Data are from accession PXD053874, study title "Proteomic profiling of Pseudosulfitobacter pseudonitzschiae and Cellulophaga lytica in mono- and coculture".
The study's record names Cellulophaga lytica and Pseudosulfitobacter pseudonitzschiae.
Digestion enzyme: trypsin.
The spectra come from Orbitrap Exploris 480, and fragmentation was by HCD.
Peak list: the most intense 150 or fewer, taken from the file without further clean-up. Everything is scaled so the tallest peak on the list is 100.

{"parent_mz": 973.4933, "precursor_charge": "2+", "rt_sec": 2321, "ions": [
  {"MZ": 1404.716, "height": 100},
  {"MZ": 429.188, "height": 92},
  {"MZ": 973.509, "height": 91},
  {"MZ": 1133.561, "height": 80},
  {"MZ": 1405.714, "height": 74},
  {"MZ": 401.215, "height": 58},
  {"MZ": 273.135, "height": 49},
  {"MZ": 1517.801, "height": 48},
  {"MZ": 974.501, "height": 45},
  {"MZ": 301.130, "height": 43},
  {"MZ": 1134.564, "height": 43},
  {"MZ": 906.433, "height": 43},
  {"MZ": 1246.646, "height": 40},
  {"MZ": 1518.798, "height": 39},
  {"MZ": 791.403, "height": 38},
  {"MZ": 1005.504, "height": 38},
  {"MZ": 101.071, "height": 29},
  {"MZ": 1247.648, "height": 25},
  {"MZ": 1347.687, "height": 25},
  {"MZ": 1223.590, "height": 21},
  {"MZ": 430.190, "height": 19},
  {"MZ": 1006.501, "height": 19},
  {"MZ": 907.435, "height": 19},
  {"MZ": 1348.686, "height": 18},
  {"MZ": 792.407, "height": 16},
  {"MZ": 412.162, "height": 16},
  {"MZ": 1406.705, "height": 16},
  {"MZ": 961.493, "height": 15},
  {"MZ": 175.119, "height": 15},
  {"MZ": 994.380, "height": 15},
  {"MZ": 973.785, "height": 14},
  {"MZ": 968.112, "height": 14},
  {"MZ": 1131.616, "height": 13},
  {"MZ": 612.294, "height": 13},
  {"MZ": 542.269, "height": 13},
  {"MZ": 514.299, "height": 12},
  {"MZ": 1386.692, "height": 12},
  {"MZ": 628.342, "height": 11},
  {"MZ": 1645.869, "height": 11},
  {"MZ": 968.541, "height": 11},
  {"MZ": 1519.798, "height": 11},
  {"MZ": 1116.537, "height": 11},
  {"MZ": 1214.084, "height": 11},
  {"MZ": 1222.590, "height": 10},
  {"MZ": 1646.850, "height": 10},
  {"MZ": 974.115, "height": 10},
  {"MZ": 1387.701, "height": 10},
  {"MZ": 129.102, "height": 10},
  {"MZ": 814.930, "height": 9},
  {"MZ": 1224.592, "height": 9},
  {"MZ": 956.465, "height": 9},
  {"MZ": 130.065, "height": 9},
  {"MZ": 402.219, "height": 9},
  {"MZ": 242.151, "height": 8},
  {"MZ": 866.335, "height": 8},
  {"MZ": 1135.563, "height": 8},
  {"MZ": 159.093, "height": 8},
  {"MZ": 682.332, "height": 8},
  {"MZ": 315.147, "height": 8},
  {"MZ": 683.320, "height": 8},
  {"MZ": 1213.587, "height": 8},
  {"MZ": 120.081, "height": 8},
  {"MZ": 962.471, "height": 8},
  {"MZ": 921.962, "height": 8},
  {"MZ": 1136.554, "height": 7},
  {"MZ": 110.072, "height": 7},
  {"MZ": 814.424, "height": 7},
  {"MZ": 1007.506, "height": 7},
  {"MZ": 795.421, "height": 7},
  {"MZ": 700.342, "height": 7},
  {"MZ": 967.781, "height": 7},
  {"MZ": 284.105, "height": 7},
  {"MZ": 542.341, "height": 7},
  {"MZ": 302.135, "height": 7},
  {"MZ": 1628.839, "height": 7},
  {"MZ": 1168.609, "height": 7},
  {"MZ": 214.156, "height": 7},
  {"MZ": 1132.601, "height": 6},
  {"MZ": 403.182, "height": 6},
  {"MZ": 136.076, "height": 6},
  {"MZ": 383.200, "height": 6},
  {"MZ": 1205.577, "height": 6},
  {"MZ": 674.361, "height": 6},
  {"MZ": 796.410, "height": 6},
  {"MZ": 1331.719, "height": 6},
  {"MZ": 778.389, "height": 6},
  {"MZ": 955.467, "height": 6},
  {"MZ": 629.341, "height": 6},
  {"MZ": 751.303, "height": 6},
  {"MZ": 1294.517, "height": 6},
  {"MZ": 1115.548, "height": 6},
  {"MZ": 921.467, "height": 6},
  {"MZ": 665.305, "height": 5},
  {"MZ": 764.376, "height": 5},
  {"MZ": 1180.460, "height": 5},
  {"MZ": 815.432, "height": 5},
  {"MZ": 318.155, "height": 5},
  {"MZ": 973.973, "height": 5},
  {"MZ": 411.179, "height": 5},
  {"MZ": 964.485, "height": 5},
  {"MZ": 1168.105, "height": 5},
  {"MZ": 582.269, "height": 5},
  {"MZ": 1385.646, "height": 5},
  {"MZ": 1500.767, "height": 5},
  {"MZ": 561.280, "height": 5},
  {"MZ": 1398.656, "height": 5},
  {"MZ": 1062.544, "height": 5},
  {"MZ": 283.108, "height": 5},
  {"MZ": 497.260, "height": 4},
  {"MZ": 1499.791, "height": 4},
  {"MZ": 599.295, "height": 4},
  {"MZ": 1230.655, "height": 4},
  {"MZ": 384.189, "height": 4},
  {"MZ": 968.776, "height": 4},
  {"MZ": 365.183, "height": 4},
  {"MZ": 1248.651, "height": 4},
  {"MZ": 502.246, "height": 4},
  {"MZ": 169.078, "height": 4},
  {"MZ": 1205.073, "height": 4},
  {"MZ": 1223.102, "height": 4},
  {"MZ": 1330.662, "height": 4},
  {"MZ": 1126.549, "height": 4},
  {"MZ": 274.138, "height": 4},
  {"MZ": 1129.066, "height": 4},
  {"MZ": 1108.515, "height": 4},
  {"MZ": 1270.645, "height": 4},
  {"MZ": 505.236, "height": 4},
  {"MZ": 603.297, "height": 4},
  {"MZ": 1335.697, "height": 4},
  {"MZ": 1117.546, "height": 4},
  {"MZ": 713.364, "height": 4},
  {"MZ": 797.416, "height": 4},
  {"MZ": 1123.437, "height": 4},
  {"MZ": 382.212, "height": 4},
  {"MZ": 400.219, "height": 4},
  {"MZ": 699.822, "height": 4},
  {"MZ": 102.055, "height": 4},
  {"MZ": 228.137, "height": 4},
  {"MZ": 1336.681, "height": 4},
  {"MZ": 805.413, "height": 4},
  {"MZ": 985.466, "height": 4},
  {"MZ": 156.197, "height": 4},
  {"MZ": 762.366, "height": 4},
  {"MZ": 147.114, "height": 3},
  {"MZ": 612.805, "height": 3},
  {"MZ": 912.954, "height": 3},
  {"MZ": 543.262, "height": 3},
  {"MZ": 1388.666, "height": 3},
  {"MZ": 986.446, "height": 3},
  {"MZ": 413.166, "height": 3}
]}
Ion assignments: [(175.119, "y1 +R"), (401.215, "y3 +PE"), (514.299, "y4 +L"), (628.342, "y5 +N"), (791.403, "y6 +Y"), (906.433, "y7 +D"), (1005.504, "y8 +V"), (1133.561, "y9 +Q"), (1246.646, "y10 +I"), (1347.687, "y11 +T"), (1404.716, "y12 +G"), (1517.801, "y13 +L"), (1645.869, "y14 +Q"), (301.130, "b2 +NW"), (429.188, "b3 +Q"), (542.269, "b4 +L"), (599.295, "b5 +G"), (700.342, "b6 +T"), (384.189, "y3-NH3"), (1115.548, "y9-H2O"), (1116.537, "y9-NH3"), (1330.662, "y11-NH3"), (1386.692, "y12-H2O"), (1499.791, "y13-H2O"), (1500.767, "y13-NH3"), (1628.839, "y14-NH3"), (814.424, "y14-H2O++"), (284.105, "b2-NH3"), (411.179, "b3-H2O"), (412.162, "b3-NH3"), (582.269, "b5-NH3"), (682.332, "b6-H2O"), (683.320, "b6-NH3"), (795.421, "b7-H2O"), (273.135, "a2"), (964.485, "p-H2O++"), (214.156, "internal QL-CO"), (228.137, "internal QV"), (242.151, "internal QL"), (315.147, "internal WQ"), (400.219, "internal QLGT"), (101.071, "Q immonium"), (102.055, "E immonium"), (136.076, "Y immonium"), (159.093, "W immonium"), (274.138, "a2 iso1"), (302.135, "b2 iso1"), (402.219, "y3 iso1"), (413.166, "b3-NH3 iso1"), (430.190, "b3 iso1"), (629.341, "y5 iso1"), (792.407, "y6 iso1"), (814.930, "y14-H2O++ iso1"), (815.432, "y14-H2O++ iso2"), (907.435, "y7 iso1"), (1006.501, "y8 iso1"), (1007.506, "y8 iso2"), (1117.546, "y9-NH3 iso1"), (1134.564, "y9 iso1"), (1135.563, "y9 iso2"), (1247.648, "y10 iso1"), (1248.651, "y10 iso2"), (1348.686, "y11 iso1"), (1387.701, "y12-H2O iso1"), (1405.714, "y12 iso1"), (1518.798, "y13 iso1"), (1519.798, "y13 iso2")]
Call: NWQLGTIQVDYNLPER (99%)
PTMs: none | Formula: C87H132N24O27 | Theoretical neutral mass: 1944.9694 Da | Error: +1.4 ppm | Intensity explained: 66% | Bonds covered: 13 of 15 | From protein: Threonine--tRNA ligase (thrS, F0RHF8) | Location: 485-500 | Species: Cellulophaga lytica | Precursor neutral mass: 1944.972 Da | Stretches of unproven order: N1-W2, P14-E15